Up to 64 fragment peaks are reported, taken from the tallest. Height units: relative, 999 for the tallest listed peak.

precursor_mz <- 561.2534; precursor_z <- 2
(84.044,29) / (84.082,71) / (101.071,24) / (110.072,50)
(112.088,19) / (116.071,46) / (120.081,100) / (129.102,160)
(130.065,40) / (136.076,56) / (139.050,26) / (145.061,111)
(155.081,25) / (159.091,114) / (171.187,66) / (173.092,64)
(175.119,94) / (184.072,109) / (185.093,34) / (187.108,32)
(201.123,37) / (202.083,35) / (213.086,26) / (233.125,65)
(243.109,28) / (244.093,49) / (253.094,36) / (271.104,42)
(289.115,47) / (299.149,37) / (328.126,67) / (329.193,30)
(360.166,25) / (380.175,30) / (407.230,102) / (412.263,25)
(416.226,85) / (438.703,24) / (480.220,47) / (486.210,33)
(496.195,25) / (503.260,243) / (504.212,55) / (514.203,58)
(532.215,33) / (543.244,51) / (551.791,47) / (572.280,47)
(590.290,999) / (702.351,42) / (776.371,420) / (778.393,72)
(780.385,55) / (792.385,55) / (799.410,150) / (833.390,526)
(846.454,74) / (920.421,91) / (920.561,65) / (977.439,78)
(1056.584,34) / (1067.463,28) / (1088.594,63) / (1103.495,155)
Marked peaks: y1 +P (116.071) | y2 +G (173.092) | y3 +R (329.193) | y4 +S (416.226) | y5 +S (503.260) | y6 +S (590.290) | y7 +W (776.371) | y8 +G (833.390) | y9 +S (920.421) | y10 +G (977.439) | b2 +GS (145.061) | b3 +G (202.083) | b4 +S (289.115) | b6 +GW (532.215) | y2-H2O (155.081) | y6-H2O (572.280) | y7-NH3^2+ (380.175) | y10-H2O^2+ (480.220) | b3-H2O (184.072) | b4-H2O (271.104) | b5-H2O (328.126) | b6-H2O (514.203) | imm. R-NH3 (112.088) | imm. W (159.091)
Match: GSGSGWSSSRGP
Probability correct: 99%
Mods: none | Molecular formula: C45H68N16O18 | Matched intensity: 60% | Bonds covered: 10 of 11 | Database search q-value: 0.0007 | Protein's organism: Homo sapiens | Neutral mass: 1120.492 Da | Residues whose order the peaks leave open: G1-S2

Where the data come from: Species of origin: Homo sapiens. Sample conditions: extract: MHC class I immunoprecipitated peptides. Protease treatment was omitted before the peptides were measured. Instrument of acquisition: orbitrap.